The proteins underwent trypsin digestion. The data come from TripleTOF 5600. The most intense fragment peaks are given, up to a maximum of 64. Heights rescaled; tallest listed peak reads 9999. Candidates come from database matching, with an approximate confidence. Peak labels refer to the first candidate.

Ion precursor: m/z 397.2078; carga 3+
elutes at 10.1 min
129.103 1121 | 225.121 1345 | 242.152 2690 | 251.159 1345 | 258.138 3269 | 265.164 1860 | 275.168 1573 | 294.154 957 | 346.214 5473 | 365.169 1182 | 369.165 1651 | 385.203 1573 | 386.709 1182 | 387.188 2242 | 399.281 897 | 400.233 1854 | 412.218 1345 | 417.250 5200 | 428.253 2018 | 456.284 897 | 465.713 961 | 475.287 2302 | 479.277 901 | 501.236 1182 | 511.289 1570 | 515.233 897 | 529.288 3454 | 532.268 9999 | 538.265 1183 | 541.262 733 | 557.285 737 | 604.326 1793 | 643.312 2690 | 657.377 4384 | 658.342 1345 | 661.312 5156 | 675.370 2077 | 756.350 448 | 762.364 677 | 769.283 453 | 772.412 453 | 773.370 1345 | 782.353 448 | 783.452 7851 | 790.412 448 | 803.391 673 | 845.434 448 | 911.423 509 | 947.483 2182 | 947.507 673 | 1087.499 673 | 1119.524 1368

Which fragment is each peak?
y2 +QK = 275.168 | y3 +A = 346.214 | y4 +A = 417.250 | y5 +D = 532.268 | y6 +E = 661.312 | y7 +T = 762.364 | b4 = 428.253 | b5 +T = 529.288 | b6 +E = 658.342 | b7 +D = 773.370 | b7^2 = 387.188 | y1-H2O = 129.103 | y6-H2O = 643.312 | b5-H2O = 511.289 | b7-NH3 = 756.350

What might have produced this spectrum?
AKEVTEDAAQK (secure, 99%)

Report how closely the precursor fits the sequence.
The expected m/z is 397.2068, making the error +2.5 ppm.

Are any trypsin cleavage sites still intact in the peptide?
Missed after K2; count 1.